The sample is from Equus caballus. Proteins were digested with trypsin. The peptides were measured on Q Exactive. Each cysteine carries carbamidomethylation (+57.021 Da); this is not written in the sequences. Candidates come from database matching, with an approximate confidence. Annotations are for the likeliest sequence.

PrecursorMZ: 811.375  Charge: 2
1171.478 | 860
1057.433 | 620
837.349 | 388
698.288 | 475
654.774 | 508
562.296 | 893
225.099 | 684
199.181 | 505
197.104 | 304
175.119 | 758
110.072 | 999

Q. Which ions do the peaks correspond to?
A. [(110.072, "imm(H)"), (175.119, "y1"), (197.104, "int. SH-CO"), (199.181, "a2"), (225.099, "int. SH"), (562.296, "y5"), (654.774, "y11²⁺"), (698.288, "y12²⁺"), (837.349, "y7"), (1057.433, "y9"), (1171.478, "y10")]

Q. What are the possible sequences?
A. LISHNGYCDGKSDR (confident)